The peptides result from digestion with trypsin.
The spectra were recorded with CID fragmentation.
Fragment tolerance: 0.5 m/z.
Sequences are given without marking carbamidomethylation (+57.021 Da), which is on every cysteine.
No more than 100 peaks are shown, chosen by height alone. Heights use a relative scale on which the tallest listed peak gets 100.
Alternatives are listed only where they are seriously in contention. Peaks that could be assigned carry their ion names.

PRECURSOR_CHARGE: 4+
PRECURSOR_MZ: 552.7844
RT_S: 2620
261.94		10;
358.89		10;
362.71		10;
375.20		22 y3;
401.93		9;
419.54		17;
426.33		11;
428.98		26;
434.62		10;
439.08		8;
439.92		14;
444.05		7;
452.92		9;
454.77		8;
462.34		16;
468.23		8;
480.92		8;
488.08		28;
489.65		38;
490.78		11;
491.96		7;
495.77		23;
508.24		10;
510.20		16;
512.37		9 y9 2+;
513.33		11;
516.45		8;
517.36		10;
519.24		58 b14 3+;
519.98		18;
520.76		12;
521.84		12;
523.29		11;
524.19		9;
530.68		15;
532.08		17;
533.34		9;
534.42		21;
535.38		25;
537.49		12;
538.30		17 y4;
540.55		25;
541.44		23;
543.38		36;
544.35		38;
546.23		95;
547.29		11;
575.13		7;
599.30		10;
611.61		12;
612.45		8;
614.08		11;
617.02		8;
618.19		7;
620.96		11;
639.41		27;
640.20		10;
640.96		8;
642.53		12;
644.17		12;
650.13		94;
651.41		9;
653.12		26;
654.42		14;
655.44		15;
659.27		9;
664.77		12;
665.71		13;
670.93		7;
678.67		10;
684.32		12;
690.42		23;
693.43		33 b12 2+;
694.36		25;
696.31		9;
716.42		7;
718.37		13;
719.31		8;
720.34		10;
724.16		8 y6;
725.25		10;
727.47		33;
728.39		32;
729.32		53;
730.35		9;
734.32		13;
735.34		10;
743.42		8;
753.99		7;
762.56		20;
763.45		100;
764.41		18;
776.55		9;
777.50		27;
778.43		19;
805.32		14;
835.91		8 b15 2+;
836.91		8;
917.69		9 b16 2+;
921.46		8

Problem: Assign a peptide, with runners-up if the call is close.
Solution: {"FRGQAEDRQPVTVADYISR": 0.99}